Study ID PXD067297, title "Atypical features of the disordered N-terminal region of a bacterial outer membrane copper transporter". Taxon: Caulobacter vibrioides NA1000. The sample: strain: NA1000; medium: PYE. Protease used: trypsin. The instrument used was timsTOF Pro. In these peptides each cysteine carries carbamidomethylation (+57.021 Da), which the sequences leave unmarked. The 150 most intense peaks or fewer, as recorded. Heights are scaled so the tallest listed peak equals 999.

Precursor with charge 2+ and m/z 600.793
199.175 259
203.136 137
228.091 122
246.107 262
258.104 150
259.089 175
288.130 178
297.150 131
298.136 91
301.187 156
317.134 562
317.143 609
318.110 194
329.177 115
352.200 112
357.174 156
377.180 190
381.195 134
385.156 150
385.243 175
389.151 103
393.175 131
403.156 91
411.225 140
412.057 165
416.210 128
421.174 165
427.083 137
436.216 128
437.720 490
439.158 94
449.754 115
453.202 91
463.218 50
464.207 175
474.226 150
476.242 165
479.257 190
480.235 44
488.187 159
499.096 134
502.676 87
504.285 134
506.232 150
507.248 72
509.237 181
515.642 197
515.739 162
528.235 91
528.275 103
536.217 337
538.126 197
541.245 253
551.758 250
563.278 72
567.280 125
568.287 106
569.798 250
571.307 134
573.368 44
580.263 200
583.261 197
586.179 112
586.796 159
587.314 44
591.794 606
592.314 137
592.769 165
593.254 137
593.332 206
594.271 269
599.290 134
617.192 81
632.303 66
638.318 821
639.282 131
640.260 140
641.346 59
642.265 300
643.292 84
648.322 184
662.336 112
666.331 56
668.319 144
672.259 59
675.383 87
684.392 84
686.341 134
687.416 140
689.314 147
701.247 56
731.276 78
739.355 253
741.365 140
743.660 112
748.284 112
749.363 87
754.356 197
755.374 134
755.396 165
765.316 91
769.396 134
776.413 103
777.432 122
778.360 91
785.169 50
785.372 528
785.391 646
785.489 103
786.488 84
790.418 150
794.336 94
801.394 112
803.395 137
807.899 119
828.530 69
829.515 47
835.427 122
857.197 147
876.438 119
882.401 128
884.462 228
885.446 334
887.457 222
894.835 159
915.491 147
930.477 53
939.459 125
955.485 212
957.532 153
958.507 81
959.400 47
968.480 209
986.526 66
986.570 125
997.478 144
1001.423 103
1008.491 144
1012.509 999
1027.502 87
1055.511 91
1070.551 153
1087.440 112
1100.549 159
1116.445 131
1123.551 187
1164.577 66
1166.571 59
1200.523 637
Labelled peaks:
- y5, 567.280
- y6, 638.318
- y7, 785.391
- y8, 884.462
- y9, 955.485
- y10, 1012.509
- b3, 246.107
- b4, 317.143
- b5, 416.210
- b6, 563.278
- b10, 939.459
- y4-NH3, 463.218
- precursor-H2O²⁺, 591.794
- internal ASFA, 377.180
- internal SFAD, 421.174
Best match: STGAVFASFADK
Est. probability: 0.99
PTMs: none | Matched intensity: 21% | Bond coverage: 7 of 11 | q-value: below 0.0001 | Protein: TetR family transcriptional regulator (CCNA_00769, A0A0H3C4K4) | Location: 60-71 | Specificity: one end was not made by the enzyme | Stretches of unproven order: S1-T2, S8-A10, D11-K12